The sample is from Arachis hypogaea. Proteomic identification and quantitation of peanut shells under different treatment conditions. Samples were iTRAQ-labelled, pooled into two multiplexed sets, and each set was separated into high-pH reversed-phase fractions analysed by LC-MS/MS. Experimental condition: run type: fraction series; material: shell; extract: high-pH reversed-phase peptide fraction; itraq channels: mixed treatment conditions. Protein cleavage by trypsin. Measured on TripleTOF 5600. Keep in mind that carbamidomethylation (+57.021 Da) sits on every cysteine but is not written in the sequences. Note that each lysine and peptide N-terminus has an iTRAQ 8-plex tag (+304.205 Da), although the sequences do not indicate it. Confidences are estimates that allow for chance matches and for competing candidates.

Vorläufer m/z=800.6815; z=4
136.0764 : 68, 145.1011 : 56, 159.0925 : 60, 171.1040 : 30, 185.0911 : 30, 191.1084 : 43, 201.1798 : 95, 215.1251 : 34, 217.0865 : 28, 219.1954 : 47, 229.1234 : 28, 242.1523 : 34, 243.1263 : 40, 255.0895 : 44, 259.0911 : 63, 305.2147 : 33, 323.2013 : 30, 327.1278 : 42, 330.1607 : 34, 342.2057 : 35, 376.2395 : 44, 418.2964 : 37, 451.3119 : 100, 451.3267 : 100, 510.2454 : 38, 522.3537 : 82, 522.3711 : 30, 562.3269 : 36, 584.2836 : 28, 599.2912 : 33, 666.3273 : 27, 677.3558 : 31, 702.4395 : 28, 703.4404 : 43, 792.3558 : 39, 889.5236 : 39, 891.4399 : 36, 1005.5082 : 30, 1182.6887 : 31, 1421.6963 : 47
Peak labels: W immonium 159.09; tag ion 305.21; y4-17^2+ 376.24; y1 451.31; y2 522.35; b2 562.33; b3 677.36; b5 891.44; b6 1005.51; y8 1182.69; b10 1421.70
Suggested sequence: AWN(deam)DVNSTLDIIQEIVGEEFVAK (fairly high)
Mods: deamidation on N3 | Chemical formula: C130[13C]14H227N33[15N]2O46 | Error: +1.8 ppm | Intensity explained: 30% | Cleavages seen: 8 of 22 | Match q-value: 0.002 | Precursor neutral mass: 3198.697 Da